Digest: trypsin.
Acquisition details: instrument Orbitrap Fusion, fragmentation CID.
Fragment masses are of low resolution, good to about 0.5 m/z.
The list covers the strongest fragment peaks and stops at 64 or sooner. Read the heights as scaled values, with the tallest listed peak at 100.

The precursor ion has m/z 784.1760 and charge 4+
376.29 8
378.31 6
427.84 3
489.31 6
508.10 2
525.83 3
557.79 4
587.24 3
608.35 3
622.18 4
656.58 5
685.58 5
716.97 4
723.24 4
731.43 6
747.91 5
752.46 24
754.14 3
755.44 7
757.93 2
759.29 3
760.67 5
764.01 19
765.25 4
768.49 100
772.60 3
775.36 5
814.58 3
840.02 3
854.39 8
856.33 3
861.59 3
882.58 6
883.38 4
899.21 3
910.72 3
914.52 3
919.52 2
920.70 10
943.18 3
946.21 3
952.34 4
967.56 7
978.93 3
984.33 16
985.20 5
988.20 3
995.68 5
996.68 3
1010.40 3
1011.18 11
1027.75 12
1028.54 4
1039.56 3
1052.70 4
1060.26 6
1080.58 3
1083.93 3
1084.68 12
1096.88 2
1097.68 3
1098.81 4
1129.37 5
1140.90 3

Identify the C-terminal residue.
Lysine (K)

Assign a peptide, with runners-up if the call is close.
* [+229.1629]-TYNM[+15.9949]VIISPILERDEVHM[+15.9949]NQIK[+229.1629] (confidence 99%)

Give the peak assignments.
  376.29 y1
  489.31 y2
  608.35 b3
  731.43 y4
  755.44 b4
  854.39 b5
  967.56 b6
  984.33 y14²⁺
  1027.75 y15²⁺
  1080.58 b7

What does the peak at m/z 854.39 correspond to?
Peak m/z 854.39 -> b5: the first 5 residues (TYNMV), charge 1+.

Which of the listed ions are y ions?
y1, y2, y4, y14 and y15.

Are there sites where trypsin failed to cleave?
1 found, after R13.

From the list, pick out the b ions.
b3, b4, b5, b6 and b7.